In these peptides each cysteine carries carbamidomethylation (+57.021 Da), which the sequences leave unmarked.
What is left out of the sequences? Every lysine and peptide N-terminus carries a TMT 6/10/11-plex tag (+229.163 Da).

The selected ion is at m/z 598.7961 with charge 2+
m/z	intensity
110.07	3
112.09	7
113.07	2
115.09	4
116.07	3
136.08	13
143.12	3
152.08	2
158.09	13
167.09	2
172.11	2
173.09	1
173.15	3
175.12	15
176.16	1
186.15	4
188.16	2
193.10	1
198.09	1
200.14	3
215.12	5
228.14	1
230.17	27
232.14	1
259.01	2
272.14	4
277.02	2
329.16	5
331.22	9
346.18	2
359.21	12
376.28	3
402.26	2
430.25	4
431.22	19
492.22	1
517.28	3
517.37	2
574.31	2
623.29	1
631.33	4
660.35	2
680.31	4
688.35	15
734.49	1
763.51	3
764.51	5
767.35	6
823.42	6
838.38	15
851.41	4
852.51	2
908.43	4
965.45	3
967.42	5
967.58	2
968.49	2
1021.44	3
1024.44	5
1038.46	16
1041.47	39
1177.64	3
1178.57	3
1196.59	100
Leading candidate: EASGGGYGGGR (99%)
Share of listed intensity explained: 65%
Cleavages seen: 10 of 10
Order not shown by the fragments: none
Fragment ions:
112.09,imm(R-17)
136.08,imm(Y)
158.09,y1-17
175.12,y1
215.12,y2-17
230.17,whole tag
232.14,y2
272.14,y3-17
329.16,y4-17
331.22,a1
346.18,y4
359.21,b1
402.26,a2
430.25,b2
492.22,y5-17
517.28,b3
574.31,b4
623.29,y7
631.33,b5
660.35,a6
680.31,y8
688.35,b6
767.35,y9
823.42,a7
838.38,y10
851.41,b7
908.43,b8
965.45,b9
1196.59,p

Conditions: In terms of species, the sample is from Cupriavidus necator H16. Experimental condition: strain: H16; material: cells. Digestion enzyme: trypsin. Measurements were performed with Q Exactive as the instrument. The software merged each recognised isotope cluster into one peak at charge 1.